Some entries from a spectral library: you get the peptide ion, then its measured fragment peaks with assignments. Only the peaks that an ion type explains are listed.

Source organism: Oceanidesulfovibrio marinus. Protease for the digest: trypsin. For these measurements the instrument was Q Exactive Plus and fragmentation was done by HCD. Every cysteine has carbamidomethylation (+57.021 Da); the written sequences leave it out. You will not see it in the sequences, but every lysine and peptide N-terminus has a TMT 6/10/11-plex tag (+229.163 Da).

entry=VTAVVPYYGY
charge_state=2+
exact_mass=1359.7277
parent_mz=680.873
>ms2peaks
136.0757 78 (immonium Y)
182.0811 16 (y1)
221.0921 14 (y2-18)
230.1701 100 (cleaved tag)
239.1026 14 (y2)
501.3230 21 (b3)
600.3915 66 (b4)
699.4575 97 (b5)
959.5769 13 (b7)
Estimated probability: 99%

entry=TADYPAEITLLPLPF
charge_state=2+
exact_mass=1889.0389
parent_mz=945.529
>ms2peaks
183.1491 11 (int. LP-28)
197.1282 5 (int. IT-18)
211.1439 7 (int. LP)
215.1388 3 (int. IT)
230.1700 9 (cleaved tag)
263.1387 100 (y2)
298.1394 4 (int. PAE)
324.2281 3 (int. LLP)
473.2754 6 (y4)
517.2813 18 (b3)
680.3447 17 (b4)
848.4338 6 (b6)
977.4768 13 (b7)
1090.5627 7 (b8)
1173.6023 7 (b9-18)
1191.6111 7 (b9)
1286.6827 5 (b10-18)
1304.6901 6 (b10)
1417.7759 8 (b11)
Estimated probability: 99%